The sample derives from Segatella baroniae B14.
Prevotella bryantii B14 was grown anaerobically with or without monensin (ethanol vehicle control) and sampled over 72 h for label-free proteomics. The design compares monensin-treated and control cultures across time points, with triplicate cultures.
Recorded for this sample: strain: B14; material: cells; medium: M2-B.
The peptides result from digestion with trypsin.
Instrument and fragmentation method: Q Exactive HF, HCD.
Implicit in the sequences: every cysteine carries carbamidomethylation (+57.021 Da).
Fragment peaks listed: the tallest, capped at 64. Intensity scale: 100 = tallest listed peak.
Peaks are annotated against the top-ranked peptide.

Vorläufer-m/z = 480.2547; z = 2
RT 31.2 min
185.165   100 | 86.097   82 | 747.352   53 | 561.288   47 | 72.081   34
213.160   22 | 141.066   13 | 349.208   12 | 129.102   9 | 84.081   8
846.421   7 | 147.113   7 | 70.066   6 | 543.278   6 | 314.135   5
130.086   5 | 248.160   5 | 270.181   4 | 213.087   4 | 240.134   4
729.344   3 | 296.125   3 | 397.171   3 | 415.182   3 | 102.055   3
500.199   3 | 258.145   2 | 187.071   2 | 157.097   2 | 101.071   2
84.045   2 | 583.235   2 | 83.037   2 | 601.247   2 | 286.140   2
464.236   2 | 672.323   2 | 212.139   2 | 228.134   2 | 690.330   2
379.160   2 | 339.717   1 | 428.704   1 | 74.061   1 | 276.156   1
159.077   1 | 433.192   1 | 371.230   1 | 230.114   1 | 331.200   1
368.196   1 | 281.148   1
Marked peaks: y1 147.113, y2 248.160, y3 349.208, y4 464.236, y5 561.288, y5++ 281.148, y6 690.330, y7 747.352, y8 846.421, b2 213.160, b3 270.181, y1-H2O 129.102, y1-NH3 130.086, y3-H2O 331.200, y5-H2O 543.278, y6-H2O 672.323, y7-H2O 729.344, a2 185.165, VG internal 157.097, GE-CO internal 159.077, GE internal 187.071, PD internal 213.087, VGE internal 286.140, PDT-H2O internal 296.125, PDT internal 314.135, PDTT internal 415.182, imm(P) 70.066, imm(V) 72.081, imm(T) 74.061, imm(E-H2O) 84.045, imm(K-NH3) 84.081, imm(L/I) 86.097, imm(E) 102.055
Plausible peptides: {"LVGEPDTTK": 0.99}
PTMs: none; Formula: C41H70N10O16; Share of listed intensity explained: 91%; Protein's organism: Segatella baroniae; Precursor neutral mass: 958.495 Da